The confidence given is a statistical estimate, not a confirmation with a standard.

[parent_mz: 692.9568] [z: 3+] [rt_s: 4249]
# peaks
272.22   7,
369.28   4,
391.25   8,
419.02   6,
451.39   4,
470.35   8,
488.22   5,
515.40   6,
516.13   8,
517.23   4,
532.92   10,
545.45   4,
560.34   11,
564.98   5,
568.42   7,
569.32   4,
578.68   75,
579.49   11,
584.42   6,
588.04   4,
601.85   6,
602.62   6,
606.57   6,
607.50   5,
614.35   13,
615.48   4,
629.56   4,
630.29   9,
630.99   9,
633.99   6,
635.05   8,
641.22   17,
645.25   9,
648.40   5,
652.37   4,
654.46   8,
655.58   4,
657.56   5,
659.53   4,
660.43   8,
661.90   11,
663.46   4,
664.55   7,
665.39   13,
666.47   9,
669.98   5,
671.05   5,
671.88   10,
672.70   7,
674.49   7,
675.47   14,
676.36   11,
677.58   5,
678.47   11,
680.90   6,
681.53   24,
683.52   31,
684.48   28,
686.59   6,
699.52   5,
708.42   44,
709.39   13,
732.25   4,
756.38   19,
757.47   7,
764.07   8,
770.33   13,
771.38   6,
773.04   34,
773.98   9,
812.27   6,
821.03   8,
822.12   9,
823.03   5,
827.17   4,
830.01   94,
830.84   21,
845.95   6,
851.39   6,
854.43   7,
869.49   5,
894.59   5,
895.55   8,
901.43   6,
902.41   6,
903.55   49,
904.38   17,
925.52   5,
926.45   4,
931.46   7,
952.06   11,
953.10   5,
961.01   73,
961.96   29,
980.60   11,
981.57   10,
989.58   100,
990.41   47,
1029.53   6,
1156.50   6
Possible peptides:
1. VGDFNESTYYMEGNTGHR [0.90]
Mods: none
Elemental formula: C88H125N25O32S
Calculated monoisotopic mass: 2075.8643 Da
Explained intensity: 41%
Backbone bonds with an ion: 14 of 17
Peak assignments: b(3) = 272.22; y(3) = 369.28; a(4) = 391.25; y(4) = 470.35; y(9)++ = 532.92; y(5) = 584.42; y(10)++ = 614.35; y(6) = 641.22; b(6)-NH3 or b(11)-H2O++ = 645.25; y(12)++ = 708.42; y(7) = 770.33; y(7) isotope = 771.38; y(13)++ = 773.04; y(14)-H2O++ = 821.03; y(14)++ = 830.01; y(8) = 901.43; y(15)++ = 903.55; b(17)++ or y(16)-H2O++ = 952.06; y(16)++ = 961.01; y(17)-H2O++ = 980.60; y(17)++ = 989.58

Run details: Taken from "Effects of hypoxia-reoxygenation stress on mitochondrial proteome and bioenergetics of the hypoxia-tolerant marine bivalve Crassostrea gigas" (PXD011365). Species: Magallana gigas. Sample details: material: gill mitochondria; extract: phosphoprotein-enriched mitochondrial proteins. Proteins were subjected to digestion with trypsin. Fragment ions were generated by CID. Fragment m/z values are accurate only to about 0.5.